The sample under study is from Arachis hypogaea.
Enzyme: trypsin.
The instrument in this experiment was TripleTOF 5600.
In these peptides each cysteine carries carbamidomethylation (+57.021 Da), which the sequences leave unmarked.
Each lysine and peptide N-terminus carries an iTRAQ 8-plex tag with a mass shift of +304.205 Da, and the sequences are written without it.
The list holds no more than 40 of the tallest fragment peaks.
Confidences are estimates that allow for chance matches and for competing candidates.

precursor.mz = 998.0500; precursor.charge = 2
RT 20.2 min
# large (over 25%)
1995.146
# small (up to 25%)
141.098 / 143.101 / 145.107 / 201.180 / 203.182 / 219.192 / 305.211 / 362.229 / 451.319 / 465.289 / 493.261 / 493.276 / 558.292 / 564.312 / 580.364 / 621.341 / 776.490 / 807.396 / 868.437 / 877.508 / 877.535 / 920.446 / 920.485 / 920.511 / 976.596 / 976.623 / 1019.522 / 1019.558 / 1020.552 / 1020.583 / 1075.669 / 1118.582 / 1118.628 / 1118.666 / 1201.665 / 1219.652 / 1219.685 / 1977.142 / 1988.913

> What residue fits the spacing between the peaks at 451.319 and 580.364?
Delta = 129.045; match: glutamate (E) (residue mass 129.043).

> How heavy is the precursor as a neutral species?
A neutral mass of 1994.085 Da follows from (m/z − 1.00728) × 2.

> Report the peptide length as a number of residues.
14 residues long.

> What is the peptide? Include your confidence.
GMAGGELVVTPVEK [99%]

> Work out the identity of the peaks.
305.211 = cleaved tag | 362.229 = b1 | 451.319 = y1 | 465.289 = a2 | 493.276 = b2 | 564.312 = b3 | 580.364 = y2 | 621.341 = b4 | 776.490 = y4 | 807.396 = b6 | 877.535 = y5 | 920.485 = b7 | 976.596 = y6 | 1019.558 = b8 | 1075.669 = y7 | 1118.628 = b9 | 1201.665 = b10-H2O | 1219.652 = b10 | 1995.146 = parent

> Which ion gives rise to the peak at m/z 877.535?
m/z 877.535 is identified as y5, representing the last 5 residues (TPVEK), charge 1+.

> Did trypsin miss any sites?
The peptide contains none.

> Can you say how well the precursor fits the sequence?
Calc. m/z 998.0739, error -23.9 ppm.

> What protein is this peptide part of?
glutamate synthase (ferredoxin) (Ahy_B06g080360, A0A444YHX7), residues 1473 to 1486 (not unique: other genes encoding it, 1).